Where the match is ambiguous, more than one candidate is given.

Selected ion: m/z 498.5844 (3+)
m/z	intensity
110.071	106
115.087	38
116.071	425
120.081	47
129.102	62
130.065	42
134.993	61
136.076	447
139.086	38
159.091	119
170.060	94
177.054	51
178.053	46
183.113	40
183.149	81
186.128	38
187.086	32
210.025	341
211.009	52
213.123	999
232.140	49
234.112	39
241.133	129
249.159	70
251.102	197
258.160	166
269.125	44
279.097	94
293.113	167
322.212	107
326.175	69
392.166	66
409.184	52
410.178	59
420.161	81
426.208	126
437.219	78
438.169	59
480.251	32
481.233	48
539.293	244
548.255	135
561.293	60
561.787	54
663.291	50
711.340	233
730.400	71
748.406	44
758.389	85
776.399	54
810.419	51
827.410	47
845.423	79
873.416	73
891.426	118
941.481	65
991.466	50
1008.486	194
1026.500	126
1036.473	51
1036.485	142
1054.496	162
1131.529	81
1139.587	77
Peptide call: EGNHKPIDYLNPP
Conf.: 99%
Could also be: n/a
Calculated monoisotopic mass: 1492.7310 Da
Error: +0.2 ppm
Matched intensity: 48%
Backbone bonds with an ion: 6 of 12
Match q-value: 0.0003
Neutral mass: 1492.731 Da
Cleavage: one end was not made by the enzyme
Order not fixed by the main ion series: E1-H4, K5-I7, L10-N11
Fragment matches: y(1) (116.071) | y(2) (213.123) | b(4) (438.169) | b(7) (776.399) | b(8) (891.426) | b(9) (1054.496) | b(4)-18 (420.161) | b(5)-18 (548.255) | b(7)-18 (758.389) | b(8)-18 (873.416) | b(8)-18^2 (437.219) | b(9)-18 (1036.485) | a(4) (410.178) | a(7) (748.406) | a(9) (1026.500) | internal DY-28 (251.102) | internal DY (279.097) | H immonium (110.071) | Y immonium (136.076)

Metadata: Species of origin: Homo sapiens. The sample: material: eccrine sweat; clinical group: healthy. Peptides were generated by digestion with trypsin. The instrument in this experiment was Q Exactive Plus. Fragment peaks have been charge-reduced to 1+ wherever their charge could be determined.